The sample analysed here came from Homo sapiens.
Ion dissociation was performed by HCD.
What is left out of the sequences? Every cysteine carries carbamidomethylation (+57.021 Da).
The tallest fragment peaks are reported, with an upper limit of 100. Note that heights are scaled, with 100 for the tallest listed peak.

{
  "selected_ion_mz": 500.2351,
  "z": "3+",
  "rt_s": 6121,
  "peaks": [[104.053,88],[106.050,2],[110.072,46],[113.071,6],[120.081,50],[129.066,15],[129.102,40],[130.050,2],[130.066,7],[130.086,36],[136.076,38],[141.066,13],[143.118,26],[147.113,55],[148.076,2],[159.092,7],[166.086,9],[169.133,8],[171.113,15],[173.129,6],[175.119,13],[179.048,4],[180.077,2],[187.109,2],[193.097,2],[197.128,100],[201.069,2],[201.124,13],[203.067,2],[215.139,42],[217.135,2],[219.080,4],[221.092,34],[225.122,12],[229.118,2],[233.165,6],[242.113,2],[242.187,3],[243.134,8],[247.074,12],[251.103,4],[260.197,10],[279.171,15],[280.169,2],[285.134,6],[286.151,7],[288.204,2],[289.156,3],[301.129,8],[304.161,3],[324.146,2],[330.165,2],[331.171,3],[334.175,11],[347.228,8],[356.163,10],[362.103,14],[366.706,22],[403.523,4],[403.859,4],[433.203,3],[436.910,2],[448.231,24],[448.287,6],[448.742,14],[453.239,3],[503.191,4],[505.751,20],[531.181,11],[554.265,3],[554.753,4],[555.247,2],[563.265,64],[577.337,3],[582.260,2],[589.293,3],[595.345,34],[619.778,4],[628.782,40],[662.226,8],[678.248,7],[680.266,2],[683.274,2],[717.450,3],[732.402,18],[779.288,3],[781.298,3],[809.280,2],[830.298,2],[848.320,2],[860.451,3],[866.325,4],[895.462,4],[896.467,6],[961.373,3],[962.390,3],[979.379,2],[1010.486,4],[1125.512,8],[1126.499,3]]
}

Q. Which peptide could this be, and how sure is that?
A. ELMDDYHFTSIK [99%]

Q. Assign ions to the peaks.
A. 104.053 immonium M, 110.072 immonium H, 120.081 immonium F, 129.102 y1-H2O, 130.086 y1-NH3, 136.076 immonium Y, 147.113 y1, 173.129 int SI-CO, 201.124 int SI, 215.139 a2, 219.080 int MD-CO, 225.122 b2-H2O, 242.187 y2-H2O, 243.134 b2, 247.074 int MD, 260.197 y2, 285.134 int HF, 301.129 int YH, 347.228 y3, 356.163 b3-H2O, 362.103 int MDD, 366.706 y6 2+, 448.231 y7 2+, 505.751 y8 2+, 531.181 int DDYH, 554.265 y9-H2O 2+, 554.753 y9-NH3 2+, 563.265 y9 2+, 577.337 y5-H2O, 595.345 y5, 619.778 y10-H2O 2+, 628.782 y10 2+, 732.402 y6, 895.462 y7, 1010.486 y8, 1125.512 y9

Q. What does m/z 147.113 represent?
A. The ion y1 gives the peak at m/z 147.113; it corresponds to the last residue (K), charge 1+.

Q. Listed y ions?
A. y1, y2, y3, y5, y6, y7, y8, y9 and y10.

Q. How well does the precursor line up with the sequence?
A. The deviation from the calculated m/z of 500.2343 is +1.7 ppm.

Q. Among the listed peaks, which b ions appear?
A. b2.